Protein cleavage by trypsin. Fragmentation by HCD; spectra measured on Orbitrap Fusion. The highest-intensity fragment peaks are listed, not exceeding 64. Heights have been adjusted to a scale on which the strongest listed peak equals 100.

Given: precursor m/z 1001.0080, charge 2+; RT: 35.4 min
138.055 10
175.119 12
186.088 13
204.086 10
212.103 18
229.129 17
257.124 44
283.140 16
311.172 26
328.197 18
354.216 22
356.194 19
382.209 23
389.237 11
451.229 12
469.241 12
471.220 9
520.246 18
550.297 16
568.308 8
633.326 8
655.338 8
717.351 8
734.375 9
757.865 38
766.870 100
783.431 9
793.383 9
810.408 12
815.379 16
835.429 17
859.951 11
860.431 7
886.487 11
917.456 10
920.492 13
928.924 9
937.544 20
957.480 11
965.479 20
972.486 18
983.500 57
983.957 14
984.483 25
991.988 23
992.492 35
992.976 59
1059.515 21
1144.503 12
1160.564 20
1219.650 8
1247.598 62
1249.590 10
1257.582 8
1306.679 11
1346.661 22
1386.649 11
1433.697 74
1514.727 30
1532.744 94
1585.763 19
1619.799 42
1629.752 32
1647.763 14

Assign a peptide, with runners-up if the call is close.
APNVSVSVSTSHTTISGGGSR, secure, 99%

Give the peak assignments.
175.119 -> y(1), 212.103 -> PN internal, 283.140 -> b(3), 311.172 -> PNV internal, 354.216 -> a(4), 382.209 -> b(4), 451.229 -> b(5)-H2O, 469.241 -> b(5), 520.246 -> y(6), 550.297 -> b(6)-H2O, 568.308 -> b(6), 633.326 -> y(7), 655.338 -> b(7), 717.351 -> y(15) 2+, 734.375 -> y(8), 810.408 -> y(17) 2+, 835.429 -> y(9), 965.479 -> y(20) 2+, 972.486 -> y(10), 991.988 -> parent-H2O 2+, 992.492 -> parent-NH3 2+, 1059.515 -> y(11), 1160.564 -> y(12), 1247.598 -> y(13), 1346.661 -> y(14), 1433.697 -> y(15), 1619.799 -> y(17)

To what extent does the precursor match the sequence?
Compared with the calculated m/z (1001.0034), the error amounts to +4.6 ppm.

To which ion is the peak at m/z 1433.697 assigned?
The ion observed at m/z 1433.697 is y(15). It represents the last 15 residues (SVSTSHTTISGGGSR), charge 1+.

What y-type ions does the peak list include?
y1, y6, y7, y8, y9, y10, y11, y12, y13, y14, y15, y17 and y20.

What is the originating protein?
Keratin, type II cytoskeletal 1 (KRT1, P04264), residues 498 to 518.